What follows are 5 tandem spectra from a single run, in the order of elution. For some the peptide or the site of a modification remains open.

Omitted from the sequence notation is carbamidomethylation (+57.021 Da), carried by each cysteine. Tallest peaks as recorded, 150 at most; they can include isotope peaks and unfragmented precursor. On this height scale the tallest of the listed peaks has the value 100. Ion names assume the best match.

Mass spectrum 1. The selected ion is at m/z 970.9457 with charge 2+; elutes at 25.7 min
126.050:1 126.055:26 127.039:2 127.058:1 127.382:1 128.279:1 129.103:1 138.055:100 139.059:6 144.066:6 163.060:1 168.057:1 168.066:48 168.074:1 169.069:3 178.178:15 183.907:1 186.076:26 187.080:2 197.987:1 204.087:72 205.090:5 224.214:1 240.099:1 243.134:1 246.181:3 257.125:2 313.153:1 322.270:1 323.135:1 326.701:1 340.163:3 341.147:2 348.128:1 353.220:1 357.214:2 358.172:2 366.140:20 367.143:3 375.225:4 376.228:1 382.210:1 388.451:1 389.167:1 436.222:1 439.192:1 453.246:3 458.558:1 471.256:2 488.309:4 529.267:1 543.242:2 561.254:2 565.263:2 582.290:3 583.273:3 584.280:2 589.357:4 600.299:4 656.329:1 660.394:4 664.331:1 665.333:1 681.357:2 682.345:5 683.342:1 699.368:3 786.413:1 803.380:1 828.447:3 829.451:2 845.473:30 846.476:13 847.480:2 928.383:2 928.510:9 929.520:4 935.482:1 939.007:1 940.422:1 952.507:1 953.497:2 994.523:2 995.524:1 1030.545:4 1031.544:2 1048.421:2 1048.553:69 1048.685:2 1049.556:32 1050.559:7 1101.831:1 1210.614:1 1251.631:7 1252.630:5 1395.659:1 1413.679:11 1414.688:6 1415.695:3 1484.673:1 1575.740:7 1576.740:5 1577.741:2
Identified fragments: 246.181 -> y2, 375.225 -> y3, 488.309 -> y4, 589.357 -> y5, 660.394 -> y6, 257.125 -> b3, 358.172 -> b4, 471.256 -> b5, 600.299 -> b6, 699.368 -> b7, 129.103 -> y1-H2O, 357.214 -> y3-H2O, 340.163 -> b4-H2O, 341.147 -> b4-NH3, 453.246 -> b5-H2O, 582.290 -> b6-H2O, 583.273 -> b6-NH3, 681.357 -> b7-H2O, 682.345 -> b7-NH3, 138.055 -> oxonium HexNAc fragment, 144.066 -> oxonium HexNAc fragment, 168.066 -> oxonium HexNAc-2H2O, 186.076 -> oxonium HexNAc-H2O, 204.087 -> oxonium HexNAc, 366.140 -> oxonium HexHexNAc, 845.473 -> Y0, 1048.553 -> Y1, 1251.631 -> Y2, 1413.679 -> Y3, 1575.740 -> Y4, 243.134 -> int. IE, 139.059 -> oxonium HexNAc fragment iso1, 169.069 -> oxonium HexNAc-2H2O iso1, 187.080 -> oxonium HexNAc-H2O iso1, 205.090 -> oxonium HexNAc iso1, 367.143 -> oxonium HexHexNAc iso1, 376.228 -> y3 iso1, 584.280 -> b6-NH3 iso1, 846.476 -> Y0 iso1, 847.480 -> Y0 iso2, 1049.556 -> Y1 iso1, 1050.559 -> Y1 iso2, 1252.630 -> Y2 iso1, 1414.688 -> Y3 iso1, 1415.695 -> Y3 iso2, 1576.740 -> Y4 iso1, 1577.741 -> Y4 iso2
Best hit: ANATIEVK, glycosylated (about 1095 Da of glycan, composition uncertain)
P(correct): 90%

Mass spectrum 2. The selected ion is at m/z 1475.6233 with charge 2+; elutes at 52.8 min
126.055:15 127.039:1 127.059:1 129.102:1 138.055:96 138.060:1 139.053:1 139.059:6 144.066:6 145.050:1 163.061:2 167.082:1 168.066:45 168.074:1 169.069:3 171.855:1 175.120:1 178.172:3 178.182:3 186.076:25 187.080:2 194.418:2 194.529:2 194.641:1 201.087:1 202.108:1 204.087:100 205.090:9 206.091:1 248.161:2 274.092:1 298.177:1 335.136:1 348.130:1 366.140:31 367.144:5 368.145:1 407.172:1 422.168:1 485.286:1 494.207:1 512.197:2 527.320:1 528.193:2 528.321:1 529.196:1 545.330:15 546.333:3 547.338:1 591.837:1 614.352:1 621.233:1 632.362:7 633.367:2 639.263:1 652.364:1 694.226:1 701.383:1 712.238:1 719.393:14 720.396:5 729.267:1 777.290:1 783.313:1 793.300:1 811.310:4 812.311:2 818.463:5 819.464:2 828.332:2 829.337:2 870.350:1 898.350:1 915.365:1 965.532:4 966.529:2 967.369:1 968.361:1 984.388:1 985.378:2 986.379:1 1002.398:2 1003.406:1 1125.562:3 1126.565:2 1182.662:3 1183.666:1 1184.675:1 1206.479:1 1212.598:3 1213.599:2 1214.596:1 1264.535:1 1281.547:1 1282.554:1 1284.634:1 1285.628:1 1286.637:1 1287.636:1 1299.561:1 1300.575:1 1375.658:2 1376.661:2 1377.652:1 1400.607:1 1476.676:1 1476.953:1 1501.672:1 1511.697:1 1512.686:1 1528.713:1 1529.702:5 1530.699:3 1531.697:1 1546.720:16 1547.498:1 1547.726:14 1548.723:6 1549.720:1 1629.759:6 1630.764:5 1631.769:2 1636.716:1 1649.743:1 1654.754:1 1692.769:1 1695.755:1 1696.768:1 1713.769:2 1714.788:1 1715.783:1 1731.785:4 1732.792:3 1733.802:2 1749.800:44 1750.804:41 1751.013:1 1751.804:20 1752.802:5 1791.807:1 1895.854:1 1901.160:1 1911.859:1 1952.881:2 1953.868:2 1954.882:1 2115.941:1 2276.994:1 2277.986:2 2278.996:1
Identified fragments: 248.161 -> y2, 545.330 -> y5, 632.362 -> y6, 719.393 -> y7, 818.463 -> y8, 965.532 -> y9, 1125.562 -> y10, 1212.598 -> y11, 1375.658 -> y12, 335.136 -> b3, 729.267 -> b6, 828.332 -> b7, 1002.398 -> b9, 129.102 -> y1-H2O, 527.320 -> y5-H2O, 701.383 -> y7-H2O, 811.310 -> b7-NH3, 984.388 -> b9-H2O, 985.378 -> b9-NH3, 138.055 -> oxonium HexNAc fragment, 144.066 -> oxonium HexNAc fragment, 168.066 -> oxonium HexNAc-2H2O, 186.076 -> oxonium HexNAc-H2O, 204.087 -> oxonium HexNAc, 366.140 -> oxonium HexHexNAc, 512.197 -> oxonium HexHexNAcFuc, 528.193 -> oxonium Hex2HexNAc, 1546.720 -> Y0, 1749.800 -> Y1, 1952.881 -> Y2, 298.177 -> int. PSI, 407.172 -> int. CFV, 494.207 -> int. SCFV, 139.059 -> oxonium HexNAc fragment iso1, 169.069 -> oxonium HexNAc-2H2O iso1, 187.080 -> oxonium HexNAc-H2O iso1, 205.090 -> oxonium HexNAc iso1, 206.091 -> oxonium HexNAc iso2, 367.144 -> oxonium HexHexNAc iso1, 368.145 -> oxonium HexHexNAc iso2, 528.321 -> y5-H2O iso1, 529.196 -> oxonium Hex2HexNAc iso1, 546.333 -> y5 iso1, 547.338 -> y5 iso2, 633.367 -> y6 iso1, 720.396 -> y7 iso1, 812.311 -> b7-NH3 iso1, 819.464 -> y8 iso1, 829.337 -> b7 iso1, 966.529 -> y9 iso1, 986.379 -> b9-NH3 iso1, 1003.406 -> b9 iso1, 1126.565 -> y10 iso1, 1213.599 -> y11 iso1, 1214.596 -> y11 iso2, 1376.661 -> y12 iso1, 1547.726 -> Y0 iso1, 1548.723 -> Y0 iso2, 1549.720 -> Y0 iso3, 1750.804 -> Y1 iso1, 1751.804 -> Y1 iso2, 1752.802 -> Y1 iso3, 1953.868 -> Y2 iso1, 1954.882 -> Y2 iso2
Best hit: GN[Glycan:HexNAc3Hex4Fuc1]YSCFVSSPSITK
P(correct): 90%
Mods: an N-glycan of composition HexNAc3Hex4Fuc1 on N2; Cleavages seen: 9 of 13

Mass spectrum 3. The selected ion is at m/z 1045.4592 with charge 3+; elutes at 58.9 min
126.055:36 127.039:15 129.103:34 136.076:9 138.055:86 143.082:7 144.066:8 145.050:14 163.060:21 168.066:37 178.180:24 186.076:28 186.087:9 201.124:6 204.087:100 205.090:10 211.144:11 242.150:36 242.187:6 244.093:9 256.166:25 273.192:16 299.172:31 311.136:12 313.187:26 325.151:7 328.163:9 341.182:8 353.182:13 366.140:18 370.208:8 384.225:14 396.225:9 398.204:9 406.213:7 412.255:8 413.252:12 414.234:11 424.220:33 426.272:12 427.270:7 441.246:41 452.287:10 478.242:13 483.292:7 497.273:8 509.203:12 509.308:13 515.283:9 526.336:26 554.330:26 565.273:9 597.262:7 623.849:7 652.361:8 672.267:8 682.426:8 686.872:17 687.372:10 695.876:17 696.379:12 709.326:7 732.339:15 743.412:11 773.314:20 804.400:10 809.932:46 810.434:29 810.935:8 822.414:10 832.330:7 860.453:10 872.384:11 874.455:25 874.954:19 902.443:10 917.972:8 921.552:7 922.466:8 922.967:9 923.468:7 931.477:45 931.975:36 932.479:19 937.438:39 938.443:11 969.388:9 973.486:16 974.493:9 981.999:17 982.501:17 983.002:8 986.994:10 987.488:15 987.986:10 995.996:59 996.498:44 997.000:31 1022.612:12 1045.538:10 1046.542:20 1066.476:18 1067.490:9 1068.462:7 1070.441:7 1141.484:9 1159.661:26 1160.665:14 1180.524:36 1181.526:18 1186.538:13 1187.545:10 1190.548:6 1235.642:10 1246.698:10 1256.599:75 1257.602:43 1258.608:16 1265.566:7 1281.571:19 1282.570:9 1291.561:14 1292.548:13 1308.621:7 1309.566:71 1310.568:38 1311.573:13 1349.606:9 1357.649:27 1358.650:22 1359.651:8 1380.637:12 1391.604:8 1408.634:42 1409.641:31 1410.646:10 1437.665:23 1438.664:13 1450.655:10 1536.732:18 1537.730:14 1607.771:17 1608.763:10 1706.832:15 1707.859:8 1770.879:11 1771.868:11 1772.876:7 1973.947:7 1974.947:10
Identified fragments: 406.213 -> y3, 732.339 -> y5, 902.443 -> y7, 973.486 -> y8, 1256.599 -> y11, 1357.649 -> y12, 414.234 -> b4, 515.283 -> b5, 129.103 -> y1-H2O, 396.225 -> b4-H2O, 497.273 -> b5-H2O, 138.055 -> oxonium HexNAc fragment, 144.066 -> oxonium HexNAc fragment, 168.066 -> oxonium HexNAc-2H2O, 186.076 -> oxonium HexNAc-H2O, 204.087 -> oxonium HexNAc, 366.140 -> oxonium HexHexNAc, 987.488 -> Y1^2, 1770.879 -> Y0, 242.150 -> int. AGI, 244.093 -> int. DAG, 136.076 -> Y immonium, 205.090 -> oxonium HexNAc iso1, 974.493 -> y8 iso1, 987.986 -> Y1^2 iso1, 1257.602 -> y11 iso1, 1258.608 -> y11 iso2, 1358.650 -> y12 iso1, 1359.651 -> y12 iso2, 1771.868 -> Y0 iso1, 1772.876 -> Y0 iso2
Best hit: ISNVTPADAGIYYCVK plus an N-glycan near 1362 Da; its composition is open, taking the precursor as the M+1 isotope peak
P(correct): 90%

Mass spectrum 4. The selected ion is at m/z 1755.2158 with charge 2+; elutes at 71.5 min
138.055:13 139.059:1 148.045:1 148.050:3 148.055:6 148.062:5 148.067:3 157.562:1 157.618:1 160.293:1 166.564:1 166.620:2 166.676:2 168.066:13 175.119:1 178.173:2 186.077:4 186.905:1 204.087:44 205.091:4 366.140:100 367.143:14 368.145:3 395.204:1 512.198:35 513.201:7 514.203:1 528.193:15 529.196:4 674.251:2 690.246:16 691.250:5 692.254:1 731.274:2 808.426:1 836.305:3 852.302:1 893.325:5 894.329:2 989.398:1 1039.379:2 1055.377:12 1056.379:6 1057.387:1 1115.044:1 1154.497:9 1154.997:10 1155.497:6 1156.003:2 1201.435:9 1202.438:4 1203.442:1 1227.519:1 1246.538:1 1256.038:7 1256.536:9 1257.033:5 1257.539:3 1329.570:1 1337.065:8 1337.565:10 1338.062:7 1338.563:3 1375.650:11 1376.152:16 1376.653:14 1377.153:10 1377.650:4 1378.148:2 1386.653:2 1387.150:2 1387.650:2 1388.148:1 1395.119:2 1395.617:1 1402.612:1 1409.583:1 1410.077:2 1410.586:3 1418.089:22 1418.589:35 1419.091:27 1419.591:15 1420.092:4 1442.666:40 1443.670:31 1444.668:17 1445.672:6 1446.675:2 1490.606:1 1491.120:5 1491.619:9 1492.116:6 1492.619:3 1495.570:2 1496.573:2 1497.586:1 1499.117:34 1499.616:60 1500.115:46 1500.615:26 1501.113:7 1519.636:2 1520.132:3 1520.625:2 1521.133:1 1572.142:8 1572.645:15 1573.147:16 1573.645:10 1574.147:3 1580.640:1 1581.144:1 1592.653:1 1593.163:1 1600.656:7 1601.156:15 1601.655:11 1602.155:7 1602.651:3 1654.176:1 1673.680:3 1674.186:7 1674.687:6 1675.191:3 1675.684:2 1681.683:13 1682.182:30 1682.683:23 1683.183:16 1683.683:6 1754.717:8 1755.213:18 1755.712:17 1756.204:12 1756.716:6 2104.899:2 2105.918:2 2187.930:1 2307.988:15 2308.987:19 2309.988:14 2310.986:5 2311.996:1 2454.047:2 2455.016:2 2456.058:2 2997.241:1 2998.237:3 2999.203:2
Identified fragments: 175.119 -> y1, 395.204 -> y3, 989.398 -> y8, 1246.538 -> y11, 1673.680 -> y15-NH3, 138.055 -> oxonium HexNAc fragment, 168.066 -> oxonium HexNAc-2H2O, 186.077 -> oxonium HexNAc-H2O, 204.087 -> oxonium HexNAc, 366.140 -> oxonium HexHexNAc, 512.198 -> oxonium HexHexNAcFuc, 528.193 -> oxonium Hex2HexNAc, 1154.497 -> Y1^2, 1227.519 -> Y1+Fuc^2, 1256.038 -> Y2^2, 1337.065 -> Y3^2, 1418.089 -> Y4^2, 1499.117 -> Y5^2, 2104.899 -> Y0, 2307.988 -> Y1, 2454.047 -> Y1+Fuc, 2997.241 -> Y5, 1754.717 -> parent^2, 139.059 -> oxonium HexNAc fragment iso1, 205.091 -> oxonium HexNAc iso1, 367.143 -> oxonium HexHexNAc iso1, 368.145 -> oxonium HexHexNAc iso2, 513.201 -> oxonium HexHexNAcFuc iso1, 514.203 -> oxonium HexHexNAcFuc iso2, 529.196 -> oxonium Hex2HexNAc iso1, 1154.997 -> Y1^2 iso1, 1155.497 -> Y1^2 iso2, 1156.003 -> Y1^2 iso3, 1256.536 -> Y2^2 iso1, 1257.033 -> Y2^2 iso2, 1257.539 -> Y2^2 iso3, 1337.565 -> Y3^2 iso1, 1338.062 -> Y3^2 iso2, 1338.563 -> Y3^2 iso3, 1418.589 -> Y4^2 iso1, 1419.091 -> Y4^2 iso2, 1419.591 -> Y4^2 iso3, 1499.616 -> Y5^2 iso1, 1500.115 -> Y5^2 iso2, 1500.615 -> Y5^2 iso3, 1674.687 -> y15-NH3 iso1, 1675.684 -> y15-NH3 iso2, 1755.213 -> parent^2 iso1, 1755.712 -> parent^2 iso2, 1756.204 -> parent^2 iso3, 2105.918 -> Y0 iso1, 2308.987 -> Y1 iso1, 2309.988 -> Y1 iso2, 2310.986 -> Y1 iso3, 2998.237 -> Y5 iso1
Best hit: LDWLGN[Glycan:HexNAc3Hex4Fuc1]CSGLNDDSYGYR with an M+1 precursor
P(correct): 90%
Mods: an N-glycan of composition HexNAc3Hex4Fuc1 on N6; Cleavages seen: 4 of 17

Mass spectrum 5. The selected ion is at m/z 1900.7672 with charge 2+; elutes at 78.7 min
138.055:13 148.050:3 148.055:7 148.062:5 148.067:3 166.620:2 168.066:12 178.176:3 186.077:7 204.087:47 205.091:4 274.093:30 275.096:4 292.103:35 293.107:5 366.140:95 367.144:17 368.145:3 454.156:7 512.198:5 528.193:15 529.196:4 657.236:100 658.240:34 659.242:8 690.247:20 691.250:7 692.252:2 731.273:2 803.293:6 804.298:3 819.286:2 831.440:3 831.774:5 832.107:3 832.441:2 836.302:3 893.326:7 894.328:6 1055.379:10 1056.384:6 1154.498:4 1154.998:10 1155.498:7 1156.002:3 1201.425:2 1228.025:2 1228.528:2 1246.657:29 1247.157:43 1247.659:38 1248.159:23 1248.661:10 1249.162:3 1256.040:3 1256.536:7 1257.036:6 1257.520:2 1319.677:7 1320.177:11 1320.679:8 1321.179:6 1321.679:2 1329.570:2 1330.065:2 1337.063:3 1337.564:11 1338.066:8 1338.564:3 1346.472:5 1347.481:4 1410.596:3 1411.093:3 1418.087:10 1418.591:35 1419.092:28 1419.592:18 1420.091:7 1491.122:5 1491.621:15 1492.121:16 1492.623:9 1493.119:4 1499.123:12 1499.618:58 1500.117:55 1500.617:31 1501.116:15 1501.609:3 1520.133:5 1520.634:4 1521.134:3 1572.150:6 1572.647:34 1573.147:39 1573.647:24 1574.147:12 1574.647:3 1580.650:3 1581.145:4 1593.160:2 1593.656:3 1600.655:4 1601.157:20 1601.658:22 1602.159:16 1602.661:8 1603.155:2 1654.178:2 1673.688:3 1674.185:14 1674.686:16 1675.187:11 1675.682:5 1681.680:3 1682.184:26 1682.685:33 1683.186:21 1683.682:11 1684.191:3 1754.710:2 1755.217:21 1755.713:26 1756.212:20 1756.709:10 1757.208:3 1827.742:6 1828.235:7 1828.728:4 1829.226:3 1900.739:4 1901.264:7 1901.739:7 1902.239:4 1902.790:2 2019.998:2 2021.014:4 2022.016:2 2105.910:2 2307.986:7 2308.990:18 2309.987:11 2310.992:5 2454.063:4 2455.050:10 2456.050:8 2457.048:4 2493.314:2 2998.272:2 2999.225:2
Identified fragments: none made
Best hit: unidentified

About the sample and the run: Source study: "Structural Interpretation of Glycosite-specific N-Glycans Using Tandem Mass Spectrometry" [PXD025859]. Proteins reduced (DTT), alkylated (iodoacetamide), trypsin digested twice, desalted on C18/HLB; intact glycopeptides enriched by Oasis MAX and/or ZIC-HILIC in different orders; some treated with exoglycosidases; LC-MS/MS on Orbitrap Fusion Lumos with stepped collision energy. Sample details: organism: Mus musculus; material: brain; treatment: hexosaminidase. The protein sample was treated with trypsin for digestion. Spectra were acquired by HCD fragmentation; the instrument was Orbitrap Fusion Lumos.